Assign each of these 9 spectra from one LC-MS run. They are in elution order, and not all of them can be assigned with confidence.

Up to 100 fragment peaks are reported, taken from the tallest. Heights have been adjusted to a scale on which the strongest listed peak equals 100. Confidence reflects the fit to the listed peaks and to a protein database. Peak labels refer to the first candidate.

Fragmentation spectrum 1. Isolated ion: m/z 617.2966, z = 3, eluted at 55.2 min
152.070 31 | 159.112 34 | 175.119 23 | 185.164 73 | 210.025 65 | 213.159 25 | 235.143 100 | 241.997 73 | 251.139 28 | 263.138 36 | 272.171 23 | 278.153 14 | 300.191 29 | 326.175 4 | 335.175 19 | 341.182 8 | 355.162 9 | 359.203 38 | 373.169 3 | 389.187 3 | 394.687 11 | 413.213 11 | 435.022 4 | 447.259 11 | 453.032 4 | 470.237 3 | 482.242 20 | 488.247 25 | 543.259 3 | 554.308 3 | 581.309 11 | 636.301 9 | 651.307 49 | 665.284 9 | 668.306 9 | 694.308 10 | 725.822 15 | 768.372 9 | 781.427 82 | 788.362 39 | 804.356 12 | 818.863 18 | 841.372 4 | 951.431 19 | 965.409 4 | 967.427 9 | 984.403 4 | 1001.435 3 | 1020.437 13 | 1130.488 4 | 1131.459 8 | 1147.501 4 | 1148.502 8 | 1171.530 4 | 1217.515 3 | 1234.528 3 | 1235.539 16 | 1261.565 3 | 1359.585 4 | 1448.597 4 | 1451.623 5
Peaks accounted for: 185.16 [a2] | 300.19 [b3] | 213.16 [b2] | 818.86 [y13^2] | 1235.54 [y9] | 725.82 [y11^2] | 1020.44 [y7] | 1131.46 [y8-NH3] | 1148.50 [y8] | 1130.49 [y8-H2O] | 1171.53 [y9-CH4SO] | 1217.52 [y9-H2O]
Suggested sequence: VLSVSQSQYDRYEM[Oxidation]K as its M+1 isotope (confidence 85%); alternatively something unlisted (confidence 15%)

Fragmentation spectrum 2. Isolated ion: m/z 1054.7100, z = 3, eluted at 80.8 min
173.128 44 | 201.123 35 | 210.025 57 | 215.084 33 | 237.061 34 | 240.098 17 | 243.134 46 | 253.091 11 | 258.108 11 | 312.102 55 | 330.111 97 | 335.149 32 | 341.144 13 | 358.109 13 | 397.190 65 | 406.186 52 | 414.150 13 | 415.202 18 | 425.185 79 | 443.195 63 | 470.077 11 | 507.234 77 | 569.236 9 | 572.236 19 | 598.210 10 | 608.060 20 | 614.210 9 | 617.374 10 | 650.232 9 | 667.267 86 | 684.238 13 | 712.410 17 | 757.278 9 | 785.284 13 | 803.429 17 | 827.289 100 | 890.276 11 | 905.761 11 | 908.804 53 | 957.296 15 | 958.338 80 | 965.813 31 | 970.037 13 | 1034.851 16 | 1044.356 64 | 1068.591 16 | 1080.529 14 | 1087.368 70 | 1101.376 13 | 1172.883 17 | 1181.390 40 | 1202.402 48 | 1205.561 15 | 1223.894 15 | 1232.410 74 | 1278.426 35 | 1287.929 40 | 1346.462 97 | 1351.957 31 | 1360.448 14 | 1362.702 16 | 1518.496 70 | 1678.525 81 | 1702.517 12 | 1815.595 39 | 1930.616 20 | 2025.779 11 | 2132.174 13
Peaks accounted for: 827.29 [y6] | 330.11 [b3] | 1346.46 [y11] | 667.27 [y5] | 1678.53 [y14] | 958.34 [y7] | 425.19 [b4-H2O] | 507.23 [y4] | 1518.50 [y13] | 1087.37 [y8] | 443.20 [b4] | 312.10 [b3-H2O] | 406.19 [y3] | 1202.40 [y9] | 243.13 [LE internal] | 173.13 [SL-CO internal] | 1181.39 [y20^2] | 1815.60 [y15] | 201.12 [SL internal] | 215.08 [a2] | 335.15 [y2] | 1351.96 [y23-NH3^2] | 965.81 [y16^2] | 1930.62 [y16] | 572.24 [b5] | 415.20 [a4] | 240.10 [EQ-H2O internal] | 1172.88 [y20-NH3^2] | 1034.85 [y18-H2O^2] | 957.30 [y16-NH3^2] | 1360.45 [y23^2] | 414.15 [y6^2] | 1101.38 [y19^2] | 253.09 [DH internal] | 258.11 [EQ internal] | 650.23 [y5-NH3]
Suggested sequence: C[Pyro-carbamidomethyl]VSLEQTC[Carbamidomethyl]DGVDHC[Carbamidomethyl]GDGSDEMC[Carbamidomethyl]C[Carbamidomethyl]TAC[Carbamidomethyl]R (confidence 70%); alternatively something unlisted (confidence 30%)

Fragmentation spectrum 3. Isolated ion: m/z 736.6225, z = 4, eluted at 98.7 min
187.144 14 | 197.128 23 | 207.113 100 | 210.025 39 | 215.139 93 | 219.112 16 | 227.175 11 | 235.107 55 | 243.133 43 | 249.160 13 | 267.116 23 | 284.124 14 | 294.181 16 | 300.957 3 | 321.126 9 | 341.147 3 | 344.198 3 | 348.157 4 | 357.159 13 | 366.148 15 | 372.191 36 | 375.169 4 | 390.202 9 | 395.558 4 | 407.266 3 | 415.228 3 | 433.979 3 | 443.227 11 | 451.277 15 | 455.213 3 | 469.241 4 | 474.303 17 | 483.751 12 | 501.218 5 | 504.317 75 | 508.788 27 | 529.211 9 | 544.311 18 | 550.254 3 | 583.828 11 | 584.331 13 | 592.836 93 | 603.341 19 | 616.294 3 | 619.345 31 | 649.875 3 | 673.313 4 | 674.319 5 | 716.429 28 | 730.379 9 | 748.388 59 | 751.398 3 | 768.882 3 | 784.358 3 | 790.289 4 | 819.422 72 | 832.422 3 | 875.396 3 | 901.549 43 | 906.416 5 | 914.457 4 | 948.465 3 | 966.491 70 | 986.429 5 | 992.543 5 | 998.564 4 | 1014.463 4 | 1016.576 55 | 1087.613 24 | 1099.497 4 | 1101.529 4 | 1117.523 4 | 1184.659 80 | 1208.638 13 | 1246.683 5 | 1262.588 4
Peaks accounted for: 207.11 [a2] | 215.14 [LT internal] | 592.84 [y11^2] | 1184.66 [y11] | 235.11 [b2] | 1016.58 [y9] | 901.55 [y8] | 243.13 [IE internal] | 716.43 [y6] | 508.79 [y9^2] | 1087.61 [y10] | 197.13 [LT-H2O internal] | 603.34 [y5] | 544.31 [y10^2] | 474.30 [y4] | 451.28 [y8^2] | 366.15 [b3] | 187.14 [LT-CO internal] | 284.12 [PAN[Deamidated] internal] | 584.33 [y11-NH3^2] | 357.16 [C[Carbamidomethyl]LT-H2O internal] | 583.83 [y11-H2O^2] | 529.21 [b4] | 501.22 [a4] | 395.56 [y11^3] | 469.24 [PAN[Deamidated]GK internal] | 998.56 [y9-H2O] | 375.17 [C[Carbamidomethyl]LT internal] | 1014.46 [b8] | 341.15 [PAN[Deamidated]G internal]
Suggested sequence: SFMYIEKDQEC[Carbamidomethyl]LTIPAN[Deamidated]GKIESVLR as its M+1 isotope (confidence 90%)

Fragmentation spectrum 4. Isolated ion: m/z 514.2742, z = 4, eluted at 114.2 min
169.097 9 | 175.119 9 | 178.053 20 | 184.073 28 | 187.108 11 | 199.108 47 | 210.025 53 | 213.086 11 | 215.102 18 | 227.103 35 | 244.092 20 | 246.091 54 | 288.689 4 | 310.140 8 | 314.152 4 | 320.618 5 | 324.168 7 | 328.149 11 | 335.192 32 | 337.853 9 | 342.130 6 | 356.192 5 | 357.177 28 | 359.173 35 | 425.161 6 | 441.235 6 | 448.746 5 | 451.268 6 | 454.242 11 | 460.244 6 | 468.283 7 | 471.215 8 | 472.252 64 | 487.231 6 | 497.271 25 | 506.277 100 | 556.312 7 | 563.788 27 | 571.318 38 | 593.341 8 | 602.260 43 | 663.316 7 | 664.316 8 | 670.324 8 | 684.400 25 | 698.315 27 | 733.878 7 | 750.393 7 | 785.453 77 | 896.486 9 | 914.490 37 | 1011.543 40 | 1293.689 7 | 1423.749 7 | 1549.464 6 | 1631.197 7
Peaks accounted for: 506.28 [y9^2] | 785.45 [y7] | 472.25 [y4] | 246.09 [b2] | 199.11 [PE-CO internal] | 602.26 [b5] | 1011.54 [y9] | 571.32 [y5] | 914.49 [y8] | 359.17 [b3] | 227.10 [PE internal] | 335.19 [y3] | 357.18 [LQD internal] | 563.79 [y10^2] | 698.32 [b6-NH3] | 497.27 [y9-H2O^2] | 684.40 [y6] | 244.09 [QD internal] | 215.10 [VD internal] | 213.09 [DP internal] | 454.24 [y4-H2O] | 328.15 [PET internal] | 187.11 [VD-CO internal] | 896.49 [y8-H2O] | 337.85 [y9^3] | 310.14 [PET-H2O internal] | 471.22 [NLQD internal] | 324.17 [VHS internal] | 441.24 [PETI internal] | 487.23 [b4] | 451.27 [TIVH internal] | 342.13 [DPE internal] | 448.75 [y8-H2O^2] | 356.19 [NLQ internal]
Suggested sequence: MNLQDLLVDPETIVHSTK as its M+1 isotope (confidence 99%)

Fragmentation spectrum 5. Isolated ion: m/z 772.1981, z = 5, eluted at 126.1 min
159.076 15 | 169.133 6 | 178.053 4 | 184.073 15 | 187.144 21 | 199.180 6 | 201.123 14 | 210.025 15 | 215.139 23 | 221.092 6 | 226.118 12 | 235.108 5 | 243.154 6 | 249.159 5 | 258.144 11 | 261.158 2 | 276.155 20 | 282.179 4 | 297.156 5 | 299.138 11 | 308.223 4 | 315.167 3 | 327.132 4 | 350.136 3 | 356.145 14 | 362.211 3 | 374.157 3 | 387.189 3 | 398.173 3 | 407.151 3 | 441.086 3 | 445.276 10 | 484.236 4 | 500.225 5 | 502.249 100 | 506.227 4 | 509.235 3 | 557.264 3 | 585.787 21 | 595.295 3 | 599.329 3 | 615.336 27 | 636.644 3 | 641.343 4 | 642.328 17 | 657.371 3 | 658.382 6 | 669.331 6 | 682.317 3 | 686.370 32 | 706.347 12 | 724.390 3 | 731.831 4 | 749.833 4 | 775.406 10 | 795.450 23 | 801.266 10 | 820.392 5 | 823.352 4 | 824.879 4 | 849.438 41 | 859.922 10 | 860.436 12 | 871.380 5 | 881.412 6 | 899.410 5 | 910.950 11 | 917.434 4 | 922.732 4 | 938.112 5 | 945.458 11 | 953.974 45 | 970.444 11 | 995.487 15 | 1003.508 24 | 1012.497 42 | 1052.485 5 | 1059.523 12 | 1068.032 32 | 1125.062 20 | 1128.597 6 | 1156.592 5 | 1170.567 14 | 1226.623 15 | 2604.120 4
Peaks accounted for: 953.97 [y16^2] | 1068.03 [y18^2] | 1003.51 [y17^2] | 795.45 [y7] | 159.08 [a2] | 1059.52 [y18-NH3^2] | 258.14 [GVT internal] | 945.46 [y16-NH3^2] | 445.28 [y4] | 859.92 [y14^2] | 658.38 [y6] | 669.33 [y17^3] | 297.16 [VTN-H2O internal] | 1156.59 [y10] | 820.39 [b8] | 506.23 [b5] | 407.15 [b4] | 315.17 [VTN internal] | 350.14 [b3]
Suggested sequence: GEYGVTNVGKQFLTLLEVSTYNERVFDHNVANLK as its M+2 isotope (confidence 50%); alternatively GEYGVTNVGKQ[Deamidated]FLTLLEVSTYNERVFDHNVANLK as its M+1 isotope (confidence 20%); alternatively GEYGVTN[Deamidated]VGKQFLTLLEVSTYNERVFDHNVANLK as its M+1 isotope (confidence 20%)
Either deamidation, or the instrument picked a heavier isotope.

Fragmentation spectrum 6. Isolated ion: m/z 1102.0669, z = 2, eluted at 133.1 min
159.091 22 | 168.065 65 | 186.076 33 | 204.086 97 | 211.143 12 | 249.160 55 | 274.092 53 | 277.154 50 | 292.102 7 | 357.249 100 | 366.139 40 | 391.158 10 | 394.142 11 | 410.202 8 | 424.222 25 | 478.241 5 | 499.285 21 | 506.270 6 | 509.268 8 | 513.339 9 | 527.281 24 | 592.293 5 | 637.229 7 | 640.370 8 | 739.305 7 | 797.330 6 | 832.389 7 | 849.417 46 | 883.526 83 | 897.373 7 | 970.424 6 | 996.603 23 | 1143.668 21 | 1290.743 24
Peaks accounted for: 357.25 [y3] | 883.53 [y9] | 249.16 [a2] | 277.15 [b2] | 424.22 [b3] | 527.28 [PTATGV internal] | 1290.74 [y12] | 996.60 [y10] | 1143.67 [y11] | 211.14 [LP internal] | 394.14 [FMD internal] | 391.16 [NEF internal] | 513.34 [y5]
Suggested sequence: YIFMDNEFFLPTATGVPLK (confidence 90%)
Precursor error: +5.5 ppm

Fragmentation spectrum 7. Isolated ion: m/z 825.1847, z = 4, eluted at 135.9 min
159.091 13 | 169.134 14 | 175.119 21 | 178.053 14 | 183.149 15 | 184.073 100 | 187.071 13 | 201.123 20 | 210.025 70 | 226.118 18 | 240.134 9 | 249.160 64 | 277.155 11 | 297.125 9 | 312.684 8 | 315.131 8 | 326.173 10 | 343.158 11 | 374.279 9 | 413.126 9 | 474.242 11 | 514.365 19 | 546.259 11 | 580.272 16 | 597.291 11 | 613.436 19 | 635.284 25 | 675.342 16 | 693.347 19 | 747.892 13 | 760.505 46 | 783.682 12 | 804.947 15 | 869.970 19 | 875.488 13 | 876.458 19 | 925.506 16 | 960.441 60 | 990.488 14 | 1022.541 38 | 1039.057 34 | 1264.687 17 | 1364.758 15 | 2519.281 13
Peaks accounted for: 249.16 [a2] | 1022.54 [y9] | 1039.06 [y18^2] | 1264.69 [y11] | 925.51 [y16^2] | 875.49 [y8] | 747.89 [y13^2] | 277.16 [b2] | 546.26 [b5-H2O] | 374.28 [y3] | 315.13 [GEQ internal]
Suggested sequence: YLTGEQPSLTENLLELMVNKFSGEVEKVK as its M+2 isotope (confidence 85%); alternatively something unlisted (confidence 15%)

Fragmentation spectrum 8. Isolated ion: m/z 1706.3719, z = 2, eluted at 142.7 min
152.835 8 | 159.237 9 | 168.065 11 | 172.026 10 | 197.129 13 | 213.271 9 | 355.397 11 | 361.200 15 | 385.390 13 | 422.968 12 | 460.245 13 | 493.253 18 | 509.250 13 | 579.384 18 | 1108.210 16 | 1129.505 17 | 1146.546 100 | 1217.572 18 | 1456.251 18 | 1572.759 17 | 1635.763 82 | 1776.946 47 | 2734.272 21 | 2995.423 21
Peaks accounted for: 1146.55 [y10] | 1635.76 [y15] | 1776.95 [b16] | 2734.27 [y24] | 493.25 [y4] | 1217.57 [y11] | 579.38 [b6] | 1129.51 [y10-NH3] | 197.13 [b2]
Suggested sequence: VPVLLGVTN[Deamidated]HEFGWILPSSFAPPGWSEGFNR (confidence 50%); alternatively VPVLLGVTNHEFGWILPSSFAPPGWSEGFNR as its M+1 isotope (confidence 5%); alternatively something unlisted (confidence 45%)
Either deamidation, or the instrument picked a heavier isotope.

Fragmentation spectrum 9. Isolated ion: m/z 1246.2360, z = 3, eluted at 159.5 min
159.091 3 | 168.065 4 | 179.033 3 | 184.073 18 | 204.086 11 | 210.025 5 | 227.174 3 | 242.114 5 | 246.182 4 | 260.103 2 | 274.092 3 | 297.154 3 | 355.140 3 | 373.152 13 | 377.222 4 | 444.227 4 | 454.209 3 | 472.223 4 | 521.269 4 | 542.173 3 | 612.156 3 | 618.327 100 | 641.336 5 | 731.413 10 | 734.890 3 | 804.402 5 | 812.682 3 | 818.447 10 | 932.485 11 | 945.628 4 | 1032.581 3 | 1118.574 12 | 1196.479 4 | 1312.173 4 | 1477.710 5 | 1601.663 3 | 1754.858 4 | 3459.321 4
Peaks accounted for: 618.33 [y6] | 373.15 [PGSM internal] | 1118.57 [y11] | 932.49 [y9] | 731.41 [y7] | 818.45 [y8] | 1477.71 [y14] | 242.11 [PGS internal] | 444.23 [IAMQ internal] | 246.18 [y2] | 521.27 [y5] | 472.22 [PGSMV internal] | 377.22 [y3] | 1196.48 [b12] | 227.17 [LI internal] | 260.10 [MQ internal]
Suggested sequence: GSDNDASMTAFVLIAMQEASSMC[Carbamidomethyl]AQSVNSLPGSMVK as its M+2 isotope (confidence 90%)

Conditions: Organism: Salmo salar. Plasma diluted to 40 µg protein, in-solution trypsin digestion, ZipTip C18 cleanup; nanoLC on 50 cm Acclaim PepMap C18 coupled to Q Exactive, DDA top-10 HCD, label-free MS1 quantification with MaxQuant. Proteins were proteolysed with trypsin. Spectra were acquired on Q Exactive.